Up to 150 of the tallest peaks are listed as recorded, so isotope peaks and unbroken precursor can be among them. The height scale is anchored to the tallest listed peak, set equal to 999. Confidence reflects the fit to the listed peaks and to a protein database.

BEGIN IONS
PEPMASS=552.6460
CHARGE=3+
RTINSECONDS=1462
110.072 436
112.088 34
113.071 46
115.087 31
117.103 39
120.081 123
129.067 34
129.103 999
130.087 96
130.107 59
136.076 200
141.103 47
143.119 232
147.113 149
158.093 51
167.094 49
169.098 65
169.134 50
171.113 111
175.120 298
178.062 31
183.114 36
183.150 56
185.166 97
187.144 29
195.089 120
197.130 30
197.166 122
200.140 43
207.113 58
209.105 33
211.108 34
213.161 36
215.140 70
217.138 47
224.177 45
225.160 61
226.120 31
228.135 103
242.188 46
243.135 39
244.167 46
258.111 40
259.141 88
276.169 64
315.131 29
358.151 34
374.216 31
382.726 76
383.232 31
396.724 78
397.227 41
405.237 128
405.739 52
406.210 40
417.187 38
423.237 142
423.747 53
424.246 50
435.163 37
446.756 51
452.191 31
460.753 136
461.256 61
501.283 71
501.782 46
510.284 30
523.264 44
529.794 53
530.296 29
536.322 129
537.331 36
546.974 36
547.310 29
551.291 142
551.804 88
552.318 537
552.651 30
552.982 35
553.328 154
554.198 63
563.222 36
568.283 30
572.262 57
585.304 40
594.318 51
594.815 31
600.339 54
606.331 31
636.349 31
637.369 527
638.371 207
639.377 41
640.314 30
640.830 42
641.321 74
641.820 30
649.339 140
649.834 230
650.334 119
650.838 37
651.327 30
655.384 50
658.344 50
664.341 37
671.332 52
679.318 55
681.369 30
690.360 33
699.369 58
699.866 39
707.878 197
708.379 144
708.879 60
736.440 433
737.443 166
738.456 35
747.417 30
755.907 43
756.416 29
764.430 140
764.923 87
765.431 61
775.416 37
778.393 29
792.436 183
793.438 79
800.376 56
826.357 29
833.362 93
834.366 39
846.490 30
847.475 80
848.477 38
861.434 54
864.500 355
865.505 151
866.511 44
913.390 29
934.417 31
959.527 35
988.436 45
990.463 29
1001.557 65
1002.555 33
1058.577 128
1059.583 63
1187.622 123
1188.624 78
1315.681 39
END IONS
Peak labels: 637.37 is y5; 110.07 is imm. H; 736.44 is y6; 864.50 is y7; 175.12 is y1; 649.83 is y11-17^2; 638.37 is y5+i; 707.88 is y12^2; 792.44 is b7; 737.44 is y6+i; 865.51 is y7+i; 708.38 is y12^2+i; 423.24 is y3; 649.34 is y11-18^2; 460.75 is b8^2; 536.32 is y4; 1058.58 is y9; 120.08 is imm. F; 1187.62 is y10; 195.09 is internal-GH; 650.33 is y11-17^2+i; 228.14 is internal-VQ; 185.17 is internal-LV-28; 259.14 is y2-17; 847.48 is y7-17; 793.44 is b7+i; 1188.62 is y10+i; 396.72 is b7^2; 501.28 is y8^2; 215.14 is internal-TL; 1001.56 is y8; 276.17 is y2; 1059.58 is y9+i; 461.26 is b8^2+i; 225.16 is b2-17; 708.88 is y12^2+2i; 699.37 is y12-17^2; 423.75 is y7-18^2; 529.79 is y9^2; 158.09 is y1-17; 594.32 is y10^2; 424.25 is y7-18^2+i; 658.34 is y11^2; 655.38 is b6; 167.09 is internal-GH-28; 242.19 is b2; 501.78 is y8^2+i; 224.18 is b2-18; 866.51 is y7+2i; 755.91 is y13-17^2; 200.14 is internal-VQ-28; 397.23 is b7^2+i; 639.38 is y5+2i; 258.11 is internal-QE; 585.30 is y10-18^2; 406.21 is y3-17; 1315.68 is y11; 699.87 is y12-17^2+i; 848.48 is y7-17+i; 650.84 is y11-17^2+2i; 775.42 is b7-17; 213.16 is internal-LV; 537.33 is y4+i; 546.97 is precursor-17^3; 552.98 is precursor^3+i; 112.09 is imm. R-17; 1002.56 is y8+i; 452.19 is internal-QEGH; 594.82 is y10^2+i; 510.28 is b9^2; 552.65 is precursor^3; 197.13 is internal-TL-18; 846.49 is y7-18; 315.13 is internal-QEG; 187.14 is internal-TL-28; 530.30 is y9^2+i; 547.31 is precursor-17^3+i
Best candidate: KLVQEGHQVTLFTR
Conf.: high
PTMs: none
Elemental formula: C74H122N22O21
Calculated mass: 1654.9155 Da
Error: +0.4 ppm
Intensity explained: 56%
Residues the ladder does not order: K1-L2

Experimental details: The protease used was trypsin. Fragmentation mode: HCD.